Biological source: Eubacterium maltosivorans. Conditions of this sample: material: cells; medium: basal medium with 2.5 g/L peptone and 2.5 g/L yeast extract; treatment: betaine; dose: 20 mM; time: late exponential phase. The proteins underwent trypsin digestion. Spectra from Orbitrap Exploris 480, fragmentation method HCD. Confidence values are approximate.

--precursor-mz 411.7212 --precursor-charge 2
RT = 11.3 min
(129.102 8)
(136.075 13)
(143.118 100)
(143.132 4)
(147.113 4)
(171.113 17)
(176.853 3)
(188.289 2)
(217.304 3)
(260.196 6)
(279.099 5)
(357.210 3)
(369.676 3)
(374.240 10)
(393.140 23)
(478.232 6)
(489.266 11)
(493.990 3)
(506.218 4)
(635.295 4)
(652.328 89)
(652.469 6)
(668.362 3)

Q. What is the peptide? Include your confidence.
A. AVYDNLK (prob. 0.98)

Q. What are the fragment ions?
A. 143.118: a2; 652.328: y5; 393.140: YDN internal; 171.113: b2; 136.075: immonium Y; 489.266: y4; 374.240: y3; 129.102: y1-H2O; 260.196: y2; 279.099: YD internal; 147.113: y1; 635.295: y5-NH3; 357.210: y3-NH3

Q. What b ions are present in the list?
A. b2.

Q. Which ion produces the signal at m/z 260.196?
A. You are looking at y2 at m/z 260.196, which corresponds to the last 2 residues (LK), charge 1+.

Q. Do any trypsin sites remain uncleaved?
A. None were missed.